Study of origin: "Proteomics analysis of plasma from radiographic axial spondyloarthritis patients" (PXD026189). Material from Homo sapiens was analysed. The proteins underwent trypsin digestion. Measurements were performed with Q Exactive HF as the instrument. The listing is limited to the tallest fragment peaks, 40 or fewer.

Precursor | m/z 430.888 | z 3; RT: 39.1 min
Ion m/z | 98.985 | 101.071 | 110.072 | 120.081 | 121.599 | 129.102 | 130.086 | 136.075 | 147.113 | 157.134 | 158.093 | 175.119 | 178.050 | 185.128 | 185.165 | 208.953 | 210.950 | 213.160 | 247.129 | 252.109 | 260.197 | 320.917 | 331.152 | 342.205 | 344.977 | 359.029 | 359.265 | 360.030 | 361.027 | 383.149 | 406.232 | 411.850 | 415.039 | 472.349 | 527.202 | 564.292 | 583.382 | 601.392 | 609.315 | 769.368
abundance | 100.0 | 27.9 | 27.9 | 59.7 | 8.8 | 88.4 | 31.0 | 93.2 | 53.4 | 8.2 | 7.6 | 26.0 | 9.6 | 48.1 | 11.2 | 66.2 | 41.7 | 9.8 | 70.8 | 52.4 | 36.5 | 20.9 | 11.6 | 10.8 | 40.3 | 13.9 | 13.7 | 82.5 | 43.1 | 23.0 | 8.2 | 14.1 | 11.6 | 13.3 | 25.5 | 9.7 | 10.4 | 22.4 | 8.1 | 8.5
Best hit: NHM[Oxidation]QYEIVIK - 99%
Chemical formula: C57H91N15O17S
Monoisotopic mass: 1289.6438 Da
Share of listed intensity explained: 40%
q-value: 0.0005
From protein: Inter-alpha-trypsin inhibitor heavy chain H1 (ITIH1, P19827)
Residues: 171-180
Protein's organism: Homo sapiens
Neutral mass: 1289.642 Da
Explained peaks: 101.07 -> immonium Q | 110.07 -> immonium H | 129.10 -> y1-18 | 130.09 -> y1-17 | 136.08 -> immonium Y | 147.11 -> y1 | 252.11 -> b2 | 260.20 -> y2 | 342.21 -> EIV internal | 359.27 -> y3 | 472.35 -> y4 | 527.20 -> b4 | 583.38 -> y5-18 | 601.39 -> y5